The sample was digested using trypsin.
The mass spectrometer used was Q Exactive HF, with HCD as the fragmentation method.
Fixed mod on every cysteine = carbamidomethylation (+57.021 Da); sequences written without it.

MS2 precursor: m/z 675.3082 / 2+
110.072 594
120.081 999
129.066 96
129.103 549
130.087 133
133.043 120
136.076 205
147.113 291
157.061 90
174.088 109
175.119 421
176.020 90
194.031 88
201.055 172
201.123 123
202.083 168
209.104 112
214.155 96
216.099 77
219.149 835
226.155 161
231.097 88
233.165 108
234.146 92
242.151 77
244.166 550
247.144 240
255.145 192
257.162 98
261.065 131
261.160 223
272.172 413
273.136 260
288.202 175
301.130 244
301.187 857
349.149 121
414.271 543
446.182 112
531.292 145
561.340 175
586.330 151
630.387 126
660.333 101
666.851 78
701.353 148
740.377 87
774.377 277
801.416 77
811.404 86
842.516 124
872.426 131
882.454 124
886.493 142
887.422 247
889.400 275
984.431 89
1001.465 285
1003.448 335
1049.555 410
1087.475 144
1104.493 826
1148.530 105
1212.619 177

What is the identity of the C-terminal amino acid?
R (arginine).

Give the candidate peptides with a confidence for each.
NSFNGEDNSIPR (0.99)

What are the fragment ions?
F immonium 120.081, a2 174.088, y1 175.119, b2 202.083, y2-NH3 255.145, y2 272.172, b3 349.149, y5 586.330, y6 701.353, y8 887.422, y9-NH3 984.431, y9 1001.465, y10 1148.530